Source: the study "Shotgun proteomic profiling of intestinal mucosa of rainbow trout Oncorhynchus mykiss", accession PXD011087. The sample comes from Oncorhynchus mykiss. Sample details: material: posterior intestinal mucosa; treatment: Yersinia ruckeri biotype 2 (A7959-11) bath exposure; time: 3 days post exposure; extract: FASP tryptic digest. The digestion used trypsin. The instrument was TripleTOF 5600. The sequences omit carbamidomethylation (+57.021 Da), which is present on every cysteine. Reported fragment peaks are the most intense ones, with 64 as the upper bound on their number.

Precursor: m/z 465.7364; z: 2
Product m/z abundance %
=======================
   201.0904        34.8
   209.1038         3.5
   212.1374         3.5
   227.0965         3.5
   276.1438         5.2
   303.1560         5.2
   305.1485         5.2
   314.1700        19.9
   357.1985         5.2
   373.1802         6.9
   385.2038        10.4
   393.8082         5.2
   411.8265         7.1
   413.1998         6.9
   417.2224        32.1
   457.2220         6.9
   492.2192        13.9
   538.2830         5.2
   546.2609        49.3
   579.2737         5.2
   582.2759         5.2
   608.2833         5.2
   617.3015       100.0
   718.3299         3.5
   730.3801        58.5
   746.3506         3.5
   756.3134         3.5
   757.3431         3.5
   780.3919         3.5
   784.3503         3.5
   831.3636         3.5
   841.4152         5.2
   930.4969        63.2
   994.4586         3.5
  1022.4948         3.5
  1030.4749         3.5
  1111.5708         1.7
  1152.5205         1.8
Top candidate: AELAEGNAR
Confidence: confident, 99%
PTMs: none
Formula: C37H63N13O15
Calculated mass: 929.4567 Da
Mass error: +1.7 ppm
Intensity explained: 62%
Measured neutral mass: 929.458 Da
Residues whose order the peaks leave open: A1-E2, G6-R9
Fragment matches: 417.2224 is y4; 546.2609 is y5 +E; 617.3015 is y6 +A; 730.3801 is y7 +L; 201.0904 is b2 +AE; 314.1700 is b3 +L; 385.2038 is b4 +A; 841.4152 is y8-H2O; 457.2220 is precursor-NH3(2+)